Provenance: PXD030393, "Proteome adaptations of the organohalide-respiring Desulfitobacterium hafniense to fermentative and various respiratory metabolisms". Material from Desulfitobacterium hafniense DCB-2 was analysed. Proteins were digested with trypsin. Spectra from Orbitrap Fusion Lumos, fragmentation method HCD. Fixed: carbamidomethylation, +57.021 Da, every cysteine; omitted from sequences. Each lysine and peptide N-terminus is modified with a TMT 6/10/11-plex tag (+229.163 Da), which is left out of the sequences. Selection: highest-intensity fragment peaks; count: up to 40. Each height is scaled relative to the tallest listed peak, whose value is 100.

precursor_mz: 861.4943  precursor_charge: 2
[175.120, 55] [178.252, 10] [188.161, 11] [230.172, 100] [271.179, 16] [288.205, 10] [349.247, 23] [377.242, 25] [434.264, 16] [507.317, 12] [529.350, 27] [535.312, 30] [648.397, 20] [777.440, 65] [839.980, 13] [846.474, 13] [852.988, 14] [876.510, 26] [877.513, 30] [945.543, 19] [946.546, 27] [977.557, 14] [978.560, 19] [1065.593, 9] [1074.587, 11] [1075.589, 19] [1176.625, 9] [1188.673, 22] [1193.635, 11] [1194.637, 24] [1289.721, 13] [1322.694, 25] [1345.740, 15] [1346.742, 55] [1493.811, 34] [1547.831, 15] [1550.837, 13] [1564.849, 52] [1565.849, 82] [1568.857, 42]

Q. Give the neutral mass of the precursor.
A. 1720.974 Da, which is the difference m/z − 1.00728 multiplied by 2.

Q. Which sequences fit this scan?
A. FGTLEVTSEQIIR
How sure: firm, 99%

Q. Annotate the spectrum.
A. 175.120 y1, 288.205 y2, 529.350 y4, 846.474 y7, 945.543 y8, 1074.587 y9, 1345.740 y12, 377.242 b1, 434.264 b2, 535.312 b3, 648.397 b4, 777.440 b5, 876.510 b6, 977.557 b7, 1193.635 b9, 271.179 y2-NH3, 349.247 a1, 507.317 a3, 230.172 whole tag

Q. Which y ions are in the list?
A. y1, y2, y4, y7, y8, y9 and y12.